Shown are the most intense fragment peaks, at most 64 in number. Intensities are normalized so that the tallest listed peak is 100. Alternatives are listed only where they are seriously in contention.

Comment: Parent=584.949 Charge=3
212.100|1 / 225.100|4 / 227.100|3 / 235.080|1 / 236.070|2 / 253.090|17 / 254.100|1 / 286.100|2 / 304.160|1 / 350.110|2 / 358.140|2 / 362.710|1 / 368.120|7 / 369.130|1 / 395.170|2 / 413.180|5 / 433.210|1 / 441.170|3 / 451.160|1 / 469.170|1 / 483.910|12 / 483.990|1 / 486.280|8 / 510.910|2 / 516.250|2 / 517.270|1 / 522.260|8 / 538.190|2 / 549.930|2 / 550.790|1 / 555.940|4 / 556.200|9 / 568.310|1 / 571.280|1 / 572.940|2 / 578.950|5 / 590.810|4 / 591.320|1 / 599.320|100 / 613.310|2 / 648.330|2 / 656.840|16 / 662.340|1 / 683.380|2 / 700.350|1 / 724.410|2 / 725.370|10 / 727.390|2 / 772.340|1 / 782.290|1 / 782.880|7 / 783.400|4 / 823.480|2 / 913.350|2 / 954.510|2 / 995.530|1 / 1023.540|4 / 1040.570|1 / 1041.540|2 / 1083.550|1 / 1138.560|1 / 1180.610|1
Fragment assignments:
599.320  y(10)(2+)
656.840  y(11)(2+)
483.910  y(12)(3+)
725.370  y(12)(2+)
556.200  b(5)
486.280  y(8)(2+)
368.120  DHD internal
782.880  y(13)(2+)
413.180  a(4)
578.950  prec-H2O(3+)
590.810  y(10)-NH3(2+)
555.940  y(14)(3+)
441.170  b(4)
538.190  b(5)-H2O
724.410  y(6)-NH3
648.330  y(11)-NH3(2+)
613.310  PEMVR internal
954.510  y(8)-NH3
358.140  PEM internal
286.100  b(3)-H2O
823.480  y(7)-NH3
913.350  b(8)
550.790  y(9)(2+)
1180.610  y(10)-NH3
568.310  y(5)-NH3
469.170  TDHD internal
1083.550  y(9)-NH3
304.160  y(2)
782.290  b(7)
362.710  y(6)-NH3(2+)
Proposed peptide: STDHDPEMVRPALER, 0.99
Modified residues: none
Formula: C72H117N23O26S
Monoisotopic mass: 1751.8261 Da
Matched intensity: 74%
Bond coverage: 9 of 14
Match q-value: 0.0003
Order taken from the database: V9-L13, E14-R15

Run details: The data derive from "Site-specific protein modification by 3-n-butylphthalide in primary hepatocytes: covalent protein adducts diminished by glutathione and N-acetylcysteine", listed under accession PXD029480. organism=Rattus norvegicus. The protease used was trypsin. The instrument used was Q Exactive HF-X.